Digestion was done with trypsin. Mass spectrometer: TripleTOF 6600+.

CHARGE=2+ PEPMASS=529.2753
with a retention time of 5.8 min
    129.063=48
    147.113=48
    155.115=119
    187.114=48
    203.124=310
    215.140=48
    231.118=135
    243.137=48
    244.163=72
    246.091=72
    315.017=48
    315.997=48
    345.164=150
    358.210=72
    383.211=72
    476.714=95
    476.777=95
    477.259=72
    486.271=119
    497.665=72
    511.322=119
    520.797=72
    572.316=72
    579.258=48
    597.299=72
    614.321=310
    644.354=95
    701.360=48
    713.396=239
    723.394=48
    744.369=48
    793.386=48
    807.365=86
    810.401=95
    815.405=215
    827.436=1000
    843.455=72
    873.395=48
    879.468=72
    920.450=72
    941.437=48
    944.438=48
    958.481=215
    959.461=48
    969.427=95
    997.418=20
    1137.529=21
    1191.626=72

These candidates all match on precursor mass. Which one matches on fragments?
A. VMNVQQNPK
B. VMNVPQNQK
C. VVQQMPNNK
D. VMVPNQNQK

Choice A, VMNVQQNPK. b and y ions matched in the spectrum: 10 for A, 7 for B, 2 for C and 4 for D.

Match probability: 99%
Fragment annotation: 147.113 [y1] | 203.124 [a2] | 231.118 [b2] | 244.163 [y2] | 246.091 [int(MN)] | 345.164 [b3] | 358.210 [y3] | 486.271 [y4] | 597.299 [y5-NH3] | 614.321 [y5] | 713.396 [y6] | 810.401 [y7-NH3] | 827.436 [y7] | 941.437 [y8-NH3] | 958.481 [y8]